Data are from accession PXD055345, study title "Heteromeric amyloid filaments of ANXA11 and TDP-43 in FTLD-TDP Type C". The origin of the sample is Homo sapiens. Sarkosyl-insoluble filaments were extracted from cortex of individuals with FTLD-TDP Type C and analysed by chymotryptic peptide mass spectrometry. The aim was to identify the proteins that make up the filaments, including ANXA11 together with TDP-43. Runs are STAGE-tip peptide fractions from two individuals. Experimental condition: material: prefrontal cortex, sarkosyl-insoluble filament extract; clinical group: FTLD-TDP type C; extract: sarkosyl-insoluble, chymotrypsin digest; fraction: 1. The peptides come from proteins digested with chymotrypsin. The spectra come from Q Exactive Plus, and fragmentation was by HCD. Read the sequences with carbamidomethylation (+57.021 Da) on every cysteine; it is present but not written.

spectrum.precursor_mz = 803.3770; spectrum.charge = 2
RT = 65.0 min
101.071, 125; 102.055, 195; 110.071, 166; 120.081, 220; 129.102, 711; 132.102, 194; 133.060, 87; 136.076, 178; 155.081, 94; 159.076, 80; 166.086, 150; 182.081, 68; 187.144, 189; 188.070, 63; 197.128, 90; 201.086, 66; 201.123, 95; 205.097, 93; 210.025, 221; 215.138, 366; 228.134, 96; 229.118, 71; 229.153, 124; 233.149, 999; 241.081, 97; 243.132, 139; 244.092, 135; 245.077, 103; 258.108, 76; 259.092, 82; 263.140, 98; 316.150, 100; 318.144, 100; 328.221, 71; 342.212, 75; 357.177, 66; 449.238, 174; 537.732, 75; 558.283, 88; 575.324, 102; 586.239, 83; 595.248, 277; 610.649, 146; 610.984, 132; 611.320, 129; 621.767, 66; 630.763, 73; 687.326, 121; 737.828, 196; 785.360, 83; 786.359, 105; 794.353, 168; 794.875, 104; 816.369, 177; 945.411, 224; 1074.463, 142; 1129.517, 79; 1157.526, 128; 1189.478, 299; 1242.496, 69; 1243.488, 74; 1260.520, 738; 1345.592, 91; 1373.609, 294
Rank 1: KVNSEEEEEDALTL 99%
Precursor error: -1.4 ppm
Protein's organism: Homo sapiens
Measured neutral mass: 1604.739 Da
Fragment annotation:
101.071, 125 (?); 102.055, 195 (imm E); 110.071, 166 (?); 120.081, 220 (?); 129.102, 711 (?); 132.102, 194 (y(1)+); 133.060, 87 (?); 136.076, 178 (?); 155.081, 94 (?); 159.076, 80 (?); 166.086, 150 (?); 182.081, 68 (?); 187.144, 189 (?); 188.070, 63 (?); 197.128, 90 (?); 201.086, 66 (?); 201.123, 95 (?); 205.097, 93 (?); 210.025, 221 (?); 215.138, 366 (y(2)-H2O+); 228.134, 96 (?); 229.118, 71 (?); 229.153, 124 (?); 233.149, 999 (y(2)+); 241.081, 97 (int(EE-H2O)); 243.132, 139 (?); 244.092, 135 (?); 245.077, 103 (int(ED)); 258.108, 76 (?); 259.092, 82 (int(EE)); 263.140, 98 (?); 316.150, 100 (?); 318.144, 100 (?); 328.221, 71 (y(3)-H2O+); 342.212, 75 (b(3)+); 357.177, 66 (?); 449.238, 174 (?); 537.732, 75 (b(9)++); 558.283, 88 (b(5)+); 575.324, 102 (?); 586.239, 83 (b(10)-H2O++); 595.248, 277 (b(10)++); 610.649, 146 (?); 610.984, 132 (?); 611.320, 129 (?); 621.767, 66 (b(11)-H2O++); 630.763, 73 (b(11)++); 687.326, 121 (b(6)+); 737.828, 196 (b(13)++); 785.360, 83 (?); 786.359, 105 (?); 794.353, 168 (?); 794.875, 104 (?); 816.369, 177 (b(7)+); 945.411, 224 (b(8)+); 1074.463, 142 (b(9)+); 1129.517, 79 (?); 1157.526, 128 (?); 1189.478, 299 (b(10)+); 1242.496, 69 (b(11)-H2O+); 1243.488, 74 (b(11)-NH3+); 1260.520, 738 (b(11)+); 1345.592, 91 (?); 1373.609, 294 (b(12)+)